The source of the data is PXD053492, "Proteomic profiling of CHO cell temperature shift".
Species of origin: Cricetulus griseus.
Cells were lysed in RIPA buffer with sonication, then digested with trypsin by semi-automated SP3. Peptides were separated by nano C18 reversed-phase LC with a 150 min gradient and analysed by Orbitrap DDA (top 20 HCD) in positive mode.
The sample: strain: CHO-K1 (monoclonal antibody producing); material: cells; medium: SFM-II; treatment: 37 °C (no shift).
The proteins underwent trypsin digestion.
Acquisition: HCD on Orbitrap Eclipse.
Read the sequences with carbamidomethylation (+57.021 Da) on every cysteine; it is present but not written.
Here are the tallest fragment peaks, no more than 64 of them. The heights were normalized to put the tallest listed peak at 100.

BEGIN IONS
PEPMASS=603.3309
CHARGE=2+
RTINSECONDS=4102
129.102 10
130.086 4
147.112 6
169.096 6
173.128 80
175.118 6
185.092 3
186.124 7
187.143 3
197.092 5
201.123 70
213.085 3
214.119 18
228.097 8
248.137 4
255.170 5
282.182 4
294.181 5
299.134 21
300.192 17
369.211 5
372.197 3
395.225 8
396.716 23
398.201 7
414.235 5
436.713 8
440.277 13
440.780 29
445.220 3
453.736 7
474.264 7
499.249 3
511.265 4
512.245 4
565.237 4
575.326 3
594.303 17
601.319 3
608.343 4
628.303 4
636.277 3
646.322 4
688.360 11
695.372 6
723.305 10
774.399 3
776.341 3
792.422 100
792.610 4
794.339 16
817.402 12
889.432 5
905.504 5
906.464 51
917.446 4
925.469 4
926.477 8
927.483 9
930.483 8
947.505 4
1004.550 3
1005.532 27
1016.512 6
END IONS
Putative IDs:
1) SLVNPSNVTFK - 99%
Modifications: none
Chemical formula: C54H88N14O17
Precursor mass error: +1.7 ppm
Intensity explained: 66%
Observed mass: 1204.647 Da
Matched peaks: 129.102 [y1-18], 130.086 [y1-17], 147.112 [y1], 173.128 [a2], 185.092 [PS internal], 186.124 [VN-28 internal], 201.123 [b2], 214.119 [VN internal], 282.182 [b3-18], 294.181 [y2], 299.134 [NPS internal], 300.192 [b3], 395.225 [y3], 396.716 [y7^2], 398.201 [VNPS internal], 414.235 [b4], 445.220 [y8-17^2], 453.736 [y8^2], 499.249 [PSNVT internal], 608.343 [y5], 646.322 [PSNVTF internal], 695.372 [y6], 792.422 [y7], 889.432 [y8-17], 906.464 [y8], 1005.532 [y9]